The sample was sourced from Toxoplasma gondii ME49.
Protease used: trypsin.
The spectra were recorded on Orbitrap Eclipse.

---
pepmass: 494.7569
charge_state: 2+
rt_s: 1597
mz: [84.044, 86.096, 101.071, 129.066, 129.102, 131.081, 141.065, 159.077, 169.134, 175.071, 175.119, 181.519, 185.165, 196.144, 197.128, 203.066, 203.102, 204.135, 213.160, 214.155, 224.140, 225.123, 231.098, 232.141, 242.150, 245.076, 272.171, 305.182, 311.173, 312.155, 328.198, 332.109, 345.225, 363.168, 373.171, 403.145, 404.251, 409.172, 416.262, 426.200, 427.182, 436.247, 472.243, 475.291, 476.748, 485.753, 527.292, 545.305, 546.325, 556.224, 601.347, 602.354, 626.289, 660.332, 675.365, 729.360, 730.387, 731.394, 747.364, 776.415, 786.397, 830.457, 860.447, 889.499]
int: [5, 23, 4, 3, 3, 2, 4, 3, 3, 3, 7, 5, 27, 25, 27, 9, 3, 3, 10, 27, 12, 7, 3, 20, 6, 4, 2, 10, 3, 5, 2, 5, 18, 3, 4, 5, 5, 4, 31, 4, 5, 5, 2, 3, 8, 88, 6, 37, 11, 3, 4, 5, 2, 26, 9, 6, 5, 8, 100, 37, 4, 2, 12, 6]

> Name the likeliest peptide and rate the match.
QLSDEALGR (confidence 99%)

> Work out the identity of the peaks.
  84.044 immonium E-H2O
  86.096 immonium L/I
  101.071 a1
  175.071 int. SD-CO
  175.119 y1
  203.066 int. SD
  214.155 a2
  224.140 b2-H2O
  225.123 b2-NH3
  232.141 y2
  242.150 b2
  245.076 int. DE
  311.173 b3-H2O
  312.155 b3-NH3
  328.198 y3-NH3
  332.109 int. SDE
  345.225 y3
  403.145 int. SDEA
  416.262 y4
  426.200 b4-H2O
  427.182 b4-NH3
  485.753 p-H2O++
  527.292 y5-H2O
  545.305 y5
  556.224 b5-NH3
  660.332 y6
  729.360 y7-H2O
  747.364 y7
  860.447 y8

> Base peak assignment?
m/z 747.364 is labelled y7, which refers to the last 7 residues (SDEALGR), charge 1+.

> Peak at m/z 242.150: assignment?
Peak m/z 242.150 -> b2: the first 2 residues (QL), charge 1+.

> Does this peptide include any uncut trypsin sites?
Zero.

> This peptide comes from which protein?
Rhoptry neck protein RON8 (RON8, S8F1T4), residues 1244 to 1252.